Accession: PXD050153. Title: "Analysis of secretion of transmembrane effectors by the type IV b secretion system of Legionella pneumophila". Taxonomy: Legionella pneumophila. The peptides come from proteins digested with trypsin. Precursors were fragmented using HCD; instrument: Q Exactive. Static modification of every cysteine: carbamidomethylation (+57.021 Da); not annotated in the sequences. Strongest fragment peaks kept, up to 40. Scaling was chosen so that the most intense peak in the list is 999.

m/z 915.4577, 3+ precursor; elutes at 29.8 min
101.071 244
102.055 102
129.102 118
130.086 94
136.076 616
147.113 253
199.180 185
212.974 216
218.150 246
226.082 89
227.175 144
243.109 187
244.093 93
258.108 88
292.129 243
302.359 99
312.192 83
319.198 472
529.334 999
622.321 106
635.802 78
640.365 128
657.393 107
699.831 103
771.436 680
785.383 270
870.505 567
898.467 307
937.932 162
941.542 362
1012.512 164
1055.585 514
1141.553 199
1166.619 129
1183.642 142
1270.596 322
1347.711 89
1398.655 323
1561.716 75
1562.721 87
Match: LLEEHYINEEQYQNAVNQPITAK 0.99
Elemental formula: C121H186N32O41
Monoisotopic mass: 2743.3453 Da
Mass error: +2.2 ppm
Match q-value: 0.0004
Measured neutral mass: 2743.351 Da
Marked peaks: {"Q immonium": 101.071, "E immonium": 102.055, "y1-H2O": 129.102, "y1-NH3": 130.086, "Y immonium": 136.076, "y1": 147.113, "a2": 199.180, "y2": 218.150, "int NE-H2O": 226.082, "b2": 227.175, "int QN": 243.109, "int NE": 244.093, "int EQ": 258.108, "int QY": 292.129, "int PIT": 312.192, "y3": 319.198, "y5": 529.334, "b5": 622.321, "b10 2+": 635.802, "y6-NH3": 640.365, "y6": 657.393, "b11 2+": 699.831, "y7": 771.436, "b6": 785.383, "y8": 870.505, "b7": 898.467, "b15 2+": 937.932, "y9": 941.542, "b8": 1012.512, "y10": 1055.585, "b9": 1141.553, "y11-NH3": 1166.619, "y11": 1183.642, "b10": 1270.596, "b11": 1398.655, "b12": 1561.716, "b12 M+1": 1562.721}